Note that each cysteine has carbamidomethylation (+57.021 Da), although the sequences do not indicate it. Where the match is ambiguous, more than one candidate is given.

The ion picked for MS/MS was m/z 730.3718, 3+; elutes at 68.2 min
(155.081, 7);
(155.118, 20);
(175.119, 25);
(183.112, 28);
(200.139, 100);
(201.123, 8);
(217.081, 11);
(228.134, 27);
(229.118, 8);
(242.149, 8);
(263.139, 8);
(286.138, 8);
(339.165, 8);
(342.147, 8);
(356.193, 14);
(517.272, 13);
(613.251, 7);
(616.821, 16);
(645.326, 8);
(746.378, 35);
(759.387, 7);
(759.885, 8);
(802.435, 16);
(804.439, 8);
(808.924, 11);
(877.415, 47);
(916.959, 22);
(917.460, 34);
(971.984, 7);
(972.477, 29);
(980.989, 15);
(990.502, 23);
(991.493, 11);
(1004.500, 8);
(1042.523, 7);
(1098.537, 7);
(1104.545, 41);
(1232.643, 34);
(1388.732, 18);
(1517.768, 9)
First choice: NLQSEVEGVKNIMTQNVER at M+1 0.90
Modified residues: none; Formula: C90H154N28O33S; Matched intensity: 81%; Bonds covered: 13 of 18; Protein's organism: Homo sapiens; Residues whose order the peaks leave open: N1-L2, S4-E5, G8-V9, N16-E18
Peak labels: 175.119 [y1]; 517.272 [y4]; 645.326 [y5]; 746.378 [y6]; 877.415 [y7]; 990.502 [y8]; 1104.545 [y9]; 1232.643 [y10]; 616.821 [y10(2+)]; 1388.732 [y12]; 1517.768 [y13]; 759.387 [y13(2+)]; 808.924 [y14(2+)]; 916.959 [y16(2+)]; 980.989 [y17(2+)]; 228.134 [b2]; 356.193 [b3]; 971.984 [y17-H2O(2+)]; 339.165 [b3-NH3]; 200.139 [a2]; 201.123 [int. EV-CO]; 217.081 [int. SE]; 229.118 [int. EV]; 242.149 [int. LQ]; 286.138 [int. VEG]; 759.885 [y13(2+) isotope]; 917.460 [y16(2+) isotope]; 972.477 [y17-H2O(2+) isotope]

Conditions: The sample was prepared from Homo sapiens. Sample details: clinical group: rheumatoid arthritis; material: CD4+ T cells; treatment: tocilizumab; time: 4 months; method: LC-MS/MS Q Exactive. For digestion, trypsin was used. Fragmentation = HCD.